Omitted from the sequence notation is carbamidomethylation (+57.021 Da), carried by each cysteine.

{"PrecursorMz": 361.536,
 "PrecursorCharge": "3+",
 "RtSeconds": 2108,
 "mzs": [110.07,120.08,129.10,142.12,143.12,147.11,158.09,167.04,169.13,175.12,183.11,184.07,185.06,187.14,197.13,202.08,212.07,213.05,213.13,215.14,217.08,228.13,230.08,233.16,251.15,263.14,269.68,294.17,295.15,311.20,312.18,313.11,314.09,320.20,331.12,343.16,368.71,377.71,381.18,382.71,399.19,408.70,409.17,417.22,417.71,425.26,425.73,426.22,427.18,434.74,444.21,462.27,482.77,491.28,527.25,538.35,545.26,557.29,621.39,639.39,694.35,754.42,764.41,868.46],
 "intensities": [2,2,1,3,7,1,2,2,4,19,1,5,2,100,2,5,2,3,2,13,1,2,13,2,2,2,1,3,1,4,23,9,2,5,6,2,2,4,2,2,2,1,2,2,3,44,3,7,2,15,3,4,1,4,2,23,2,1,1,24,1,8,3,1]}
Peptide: TLNDTLLHR, 99%
Chemical formula: C46H79N15O15
Calculated mass: 1081.5880 Da
Explained intensity: 83%
Cleavages seen: 8 of 8
Taxon: Homo sapiens
Neutral mass: 1081.586 Da
Peaks accounted for: 110.07 = H immonium | 158.09 = y(1)-NH3 | 175.12 = y(1) | 187.14 = a(2) | 197.13 = b(2)-H2O | 202.08 = internal ND-CO | 213.13 = y(3)²⁺ | 215.14 = b(2) | 217.08 = internal DT | 228.13 = internal LN | 230.08 = internal ND | 251.15 = internal LH | 269.68 = y(4)²⁺ | 294.17 = y(2)-H2O | 311.20 = y(5)-H2O²⁺ | 312.18 = y(2) | 313.11 = internal NDT-H2O | 320.20 = y(5)²⁺ | 331.12 = internal NDT | 343.16 = internal LND | 368.71 = y(6)-H2O²⁺ | 377.71 = y(6)²⁺ | 425.26 = y(3) | 425.73 = y(7)-H2O²⁺ | 434.74 = y(7)²⁺ | 444.21 = b(4) | 482.77 = y(8)-NH3²⁺ | 491.28 = y(8)²⁺ | 527.25 = b(5)-H2O | 538.35 = y(4) | 545.26 = b(5) | 621.39 = y(5)-H2O | 639.39 = y(5) | 754.42 = y(6) | 868.46 = y(7)

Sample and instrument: This one is from Homo sapiens. These are HCD spectra.